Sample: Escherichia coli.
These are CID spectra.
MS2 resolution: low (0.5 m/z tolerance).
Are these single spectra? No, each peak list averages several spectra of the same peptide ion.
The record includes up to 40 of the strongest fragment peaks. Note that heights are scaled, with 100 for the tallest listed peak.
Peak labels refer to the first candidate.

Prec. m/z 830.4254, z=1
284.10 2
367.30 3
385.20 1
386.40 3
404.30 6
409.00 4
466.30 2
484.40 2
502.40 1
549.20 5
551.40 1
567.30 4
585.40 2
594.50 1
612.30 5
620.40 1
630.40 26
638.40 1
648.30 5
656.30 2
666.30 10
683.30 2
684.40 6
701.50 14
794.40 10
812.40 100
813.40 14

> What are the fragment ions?
y4	404.30
y6	630.40
y7	701.50
b5-H2O	466.30
b6-H2O	567.30
b7-H2O	666.30
parent-H2O	812.40

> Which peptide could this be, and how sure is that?
- EAPEGTVK - high

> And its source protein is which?
DNA-directed RNA polymerase subunit beta (rpoB, P0A8V2), residues 108 to 115.

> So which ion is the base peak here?
Identity of m/z 812.40: parent-H2O - the whole peptide after loss of water.

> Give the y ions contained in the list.
y4, y6 and y7.